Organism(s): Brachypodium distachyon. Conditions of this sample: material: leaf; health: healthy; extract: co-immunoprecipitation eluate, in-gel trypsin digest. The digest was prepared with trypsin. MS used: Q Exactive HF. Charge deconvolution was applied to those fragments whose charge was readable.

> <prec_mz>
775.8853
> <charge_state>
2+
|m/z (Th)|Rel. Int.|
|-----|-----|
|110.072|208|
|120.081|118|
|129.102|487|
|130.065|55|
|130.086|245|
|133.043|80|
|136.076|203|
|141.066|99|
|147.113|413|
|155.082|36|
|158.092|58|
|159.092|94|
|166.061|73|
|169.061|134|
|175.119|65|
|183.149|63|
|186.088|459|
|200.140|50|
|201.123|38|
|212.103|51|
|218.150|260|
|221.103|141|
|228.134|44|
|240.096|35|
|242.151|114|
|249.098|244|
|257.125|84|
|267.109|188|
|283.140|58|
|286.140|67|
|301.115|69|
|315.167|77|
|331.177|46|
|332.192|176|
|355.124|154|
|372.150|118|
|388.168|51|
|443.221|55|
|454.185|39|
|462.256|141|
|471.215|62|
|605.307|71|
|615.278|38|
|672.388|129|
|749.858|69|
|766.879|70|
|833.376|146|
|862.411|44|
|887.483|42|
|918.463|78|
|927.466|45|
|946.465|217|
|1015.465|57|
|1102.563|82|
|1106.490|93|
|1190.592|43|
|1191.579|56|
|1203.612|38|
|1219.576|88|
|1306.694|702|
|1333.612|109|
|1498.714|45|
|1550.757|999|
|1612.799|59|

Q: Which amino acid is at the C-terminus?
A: K = lysine.

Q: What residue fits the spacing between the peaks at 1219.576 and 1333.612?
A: The separation is 114.036, consistent with asparagine (N) at residue mass 114.043.

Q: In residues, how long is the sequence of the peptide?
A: A total of 13 residues.

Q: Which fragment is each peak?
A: 147.113 [y1 +K], 218.150 [y2 +A], 332.192 [y3 +N], 605.307 [y5 +C(+57.02)L], 1306.694 [y11], 615.278 [b5], 833.376 [b7 +AF], 946.465 [b8 +I], 1106.490 [b9 +C(+57.02)], 1219.576 [b10 +L], 1333.612 [b11 +N], 129.102 [y1-H2O], 130.086 [y1-NH3], 200.140 [y2-H2O], 201.123 [y2-NH3], 315.167 [y3-NH3], 1190.592 [y10-NH3], 918.463 [a8], 1191.579 [a10], 766.879 [precursor-H2O++], 1550.757 [precursor], 388.168 [int C(+57.02)LN], 120.081 [Imm-F], 133.043 [Imm-C(cam)]

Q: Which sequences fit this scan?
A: EDVRDAFIC(+57.02)LNAK (prob. 0.99)

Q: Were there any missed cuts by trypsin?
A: 1 (after R4).